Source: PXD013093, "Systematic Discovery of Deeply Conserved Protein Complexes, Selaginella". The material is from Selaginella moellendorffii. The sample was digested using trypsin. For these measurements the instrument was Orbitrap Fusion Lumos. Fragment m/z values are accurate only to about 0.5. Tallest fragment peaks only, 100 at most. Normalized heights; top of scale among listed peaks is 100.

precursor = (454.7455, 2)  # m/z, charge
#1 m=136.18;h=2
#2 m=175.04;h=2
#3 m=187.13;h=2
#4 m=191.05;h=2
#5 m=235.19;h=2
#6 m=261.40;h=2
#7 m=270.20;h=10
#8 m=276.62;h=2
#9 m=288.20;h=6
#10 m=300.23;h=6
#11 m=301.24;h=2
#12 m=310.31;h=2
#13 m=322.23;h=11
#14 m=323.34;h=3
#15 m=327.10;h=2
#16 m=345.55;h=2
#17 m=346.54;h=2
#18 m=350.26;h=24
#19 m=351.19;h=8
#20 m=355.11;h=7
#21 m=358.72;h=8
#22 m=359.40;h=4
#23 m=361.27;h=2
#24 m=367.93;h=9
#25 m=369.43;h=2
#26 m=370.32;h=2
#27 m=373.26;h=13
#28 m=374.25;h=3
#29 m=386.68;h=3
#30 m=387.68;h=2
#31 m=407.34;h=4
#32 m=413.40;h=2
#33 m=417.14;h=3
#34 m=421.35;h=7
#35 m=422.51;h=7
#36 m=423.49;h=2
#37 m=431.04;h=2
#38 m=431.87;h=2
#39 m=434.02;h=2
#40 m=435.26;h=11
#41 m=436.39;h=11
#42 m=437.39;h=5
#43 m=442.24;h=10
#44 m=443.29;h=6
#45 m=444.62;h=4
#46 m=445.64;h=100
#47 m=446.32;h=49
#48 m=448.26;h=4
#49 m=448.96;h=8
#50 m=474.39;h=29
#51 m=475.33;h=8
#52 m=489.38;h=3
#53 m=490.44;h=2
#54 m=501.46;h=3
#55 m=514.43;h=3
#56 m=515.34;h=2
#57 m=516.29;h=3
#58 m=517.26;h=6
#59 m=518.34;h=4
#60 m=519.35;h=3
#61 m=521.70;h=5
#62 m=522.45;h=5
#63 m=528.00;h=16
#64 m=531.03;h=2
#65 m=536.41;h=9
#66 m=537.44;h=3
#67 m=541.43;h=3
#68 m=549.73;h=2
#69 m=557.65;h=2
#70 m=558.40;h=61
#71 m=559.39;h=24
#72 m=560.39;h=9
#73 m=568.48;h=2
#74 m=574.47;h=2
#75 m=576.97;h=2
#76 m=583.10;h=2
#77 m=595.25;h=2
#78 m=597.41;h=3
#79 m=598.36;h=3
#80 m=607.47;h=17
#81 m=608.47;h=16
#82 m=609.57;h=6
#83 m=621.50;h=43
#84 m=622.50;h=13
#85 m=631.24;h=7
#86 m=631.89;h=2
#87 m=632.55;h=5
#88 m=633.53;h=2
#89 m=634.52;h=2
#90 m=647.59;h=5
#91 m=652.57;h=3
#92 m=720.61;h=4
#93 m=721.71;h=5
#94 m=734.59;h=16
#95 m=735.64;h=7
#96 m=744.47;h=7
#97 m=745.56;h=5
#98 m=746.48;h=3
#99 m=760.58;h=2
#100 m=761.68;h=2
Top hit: SSLFTPTR [99%]
Modifications: none
Elemental formula: C40H65N11O13
Bond coverage: 4 of 7
Precursor neutral mass: 907.476 Da
Residues the ladder does not order: P6-R8
Annotation: b3-H2O 270.20; b3 288.20; y6 2+ 367.93; y3 373.26; y3 M+1 374.25; b4 435.26; precursor-H2O 2+ 445.64; y4 474.39; y4 M+1 475.33; b5 536.41; b5 M+1 537.44; y5 621.50; y5 M+1 622.50; y6 734.59; y6 M+1 735.64